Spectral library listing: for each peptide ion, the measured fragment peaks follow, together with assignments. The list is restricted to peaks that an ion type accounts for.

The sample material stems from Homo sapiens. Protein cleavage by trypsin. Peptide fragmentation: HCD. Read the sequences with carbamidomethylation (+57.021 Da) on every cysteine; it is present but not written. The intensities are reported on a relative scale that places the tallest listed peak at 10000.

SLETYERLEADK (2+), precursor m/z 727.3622
<peaks>
102.055(1059) <imm. E>
129.102(2654) <y1-H2O>
130.086(2186) <y1-NH3>
136.076(1343) <imm. Y>
147.113(3991) <y1>
159.077(987) <AD-CO internal>
173.128(10000) <a2>
187.072(460) <AD internal>
201.123(4349) <b2>
262.139(1599) <y2>
316.117(542) <EAD internal>
330.169(684) <b3>
333.177(1629) <y3>
431.212(438) <b4>
462.220(451) <y4>
562.781(989) <y9(2+)>
627.311(1869) <y10(2+)>
683.852(473) <y11(2+)>
684.350(501) <y11(2+) 13C>
718.359(742) <parent-H2O(2+)>
718.854(1146) <parent-NH3(2+)>
731.409(656) <y6>
860.456(811) <y7>
992.489(445) <b8>
1023.512(1335) <y8>
1107.517(1111) <y9-NH3>
1121.545(1459) <b9>
1124.558(2153) <y9>
1192.584(694) <b10>
1235.585(645) <y10-H2O>
1236.596(677) <y10-H2O 13C>
1253.605(2527) <y10>
1307.609(1594) <b11>
</peaks>
Confidence: near certain

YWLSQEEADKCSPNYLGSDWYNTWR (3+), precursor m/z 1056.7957
<peaks>
101.071(522) <imm. Q>
133.043(585) <imm. C(cam)>
136.076(4758) <imm. Y>
159.092(1880) <imm. W>
175.119(1425) <y1>
212.103(1912) <PN internal>
216.098(496) <SQ internal>
322.155(6338) <a2>
345.141(414) <SQE internal>
350.150(10000) <b2>
361.198(983) <y2>
375.166(1074) <PNY internal>
462.246(762) <y3>
463.235(1281) <b3>
550.266(452) <b4>
576.290(1427) <y4>
739.354(1724) <y5>
925.433(3418) <y6>
936.398(991) <b7>
1023.956(870) <y16(2+)>
1040.456(1240) <y7>
1081.472(440) <y17(2+)>
1127.494(1580) <y8>
1167.486(563) <y9-NH3>
1172.990(480) <y19-NH3(2+)>
1181.498(552) <y19(2+)>
1184.511(7085) <y9>
1246.024(384) <y20(2+)>
1297.593(2396) <y10>
1301.567(728) <y21-NH3(2+)>
1345.066(565) <b22-H2O(2+)>
1353.575(1277) <y22(2+)>
1354.080(2307) <b22(2+)>
1401.597(408) <y23-NH3(2+)>
1410.124(731) <y23(2+)>
1410.615(1620) <b11>
1460.644(665) <y11>
1497.617(424) <b12>
1671.760(958) <y13>
1758.775(409) <y14>
</peaks>
Confidence: near certain

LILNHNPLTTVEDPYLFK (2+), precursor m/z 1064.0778
<peaks>
110.070(1012) <imm. H>
120.079(655) <imm. F>
129.100(1256) <y1-H2O>
130.084(466) <y1-NH3>
136.076(379) <imm. Y>
147.113(1211) <y1>
199.180(1202) <a2>
224.114(359) <NH-CO internal>
227.175(1472) <b2>
233.128(1127) <PY-CO internal>
252.109(2382) <NH internal>
261.123(1552) <PY internal>
276.171(398) <y2-H2O>
294.181(2922) <y2>
365.192(701) <LNH internal>
366.152(799) <NHN internal>
374.207(1516) <PYL internal>
376.151(355) <DPY internal>
407.265(1663) <y3>
454.304(331) <b4>
478.279(367) <ILNH internal>
479.235(931) <LNHN internal>
521.276(592) <PYLF internal>
563.367(1627) <a5>
570.328(403) <y4>
591.361(2043) <b5>
667.381(10000) <y5>
677.411(711) <a6>
688.381(1282) <b6-NH3>
705.404(4880) <b6>
779.417(320) <b14(2+)>
782.411(761) <y6>
802.458(324) <b7>
837.427(504) <y14(2+)>
911.452(674) <y7>
915.546(700) <b8>
1010.517(419) <y8>
1055.566(767) <parent-NH3(2+)>
1100.603(304) <b10-NH3>
1111.567(746) <y9>
1198.689(345) <b11-H2O>
1212.616(717) <y10>
1345.747(401) <b12>
1422.753(3762) <y12>
1443.753(689) <b13-NH3>
1460.773(1830) <b13>
1536.791(975) <y13>
</peaks>
Confidence: near certain